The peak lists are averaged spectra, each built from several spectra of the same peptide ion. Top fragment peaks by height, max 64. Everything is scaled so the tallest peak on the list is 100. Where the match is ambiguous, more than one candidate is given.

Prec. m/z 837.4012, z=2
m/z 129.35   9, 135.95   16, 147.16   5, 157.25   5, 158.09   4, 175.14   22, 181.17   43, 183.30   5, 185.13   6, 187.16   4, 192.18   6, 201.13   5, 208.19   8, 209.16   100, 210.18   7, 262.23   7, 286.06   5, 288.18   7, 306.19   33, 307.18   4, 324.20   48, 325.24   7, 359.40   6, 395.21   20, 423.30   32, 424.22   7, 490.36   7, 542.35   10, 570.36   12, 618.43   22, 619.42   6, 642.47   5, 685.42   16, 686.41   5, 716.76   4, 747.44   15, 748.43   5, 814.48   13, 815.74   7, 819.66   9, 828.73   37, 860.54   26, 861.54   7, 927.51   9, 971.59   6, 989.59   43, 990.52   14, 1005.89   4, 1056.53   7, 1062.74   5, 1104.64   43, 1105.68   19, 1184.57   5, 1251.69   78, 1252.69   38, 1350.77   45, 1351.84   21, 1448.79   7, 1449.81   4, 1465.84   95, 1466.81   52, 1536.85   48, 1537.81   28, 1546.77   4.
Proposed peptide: HADVFDELEQMALR
Confidence: 0.99
Modifications: none
Ions assigned: y1-18 (157.25); y1 (175.14); a2 (181.17); b2-17 (192.18); b2 (209.16); y2 (288.18); b3-18 (306.19); b3 (324.20); y3 (359.40); a4 (395.21); b4 (423.30); b4 iso1 (424.22); y4 (490.36); a5 (542.35); b5 (570.36); y5 (618.43); y5 iso1 (619.42); b6 (685.42); b6 iso1 (686.41); y6 (747.44); y6 iso1 (748.43); b7 (814.48); precursor-18(2+) (828.73); y7 (860.54); y7 iso1 (861.54); b8 (927.51); y8-18 (971.59); y8 (989.59); y8 iso1 (990.52); b9 (1056.53); y9 (1104.64); y9 iso1 (1105.68); b10 (1184.57); y10 (1251.69); y10 iso1 (1252.69); y11 (1350.77); y11 iso1 (1351.84); y12-17 (1448.79); y12-17 iso1 (1449.81); y12 (1465.84); y12 iso1 (1466.81); y13 (1536.85); y13 iso1 (1537.81)

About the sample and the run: Derived from Zea mays. Fragmentation | HCD. Low-resolution MS/MS; allow 0.5 m/z on fragment masses.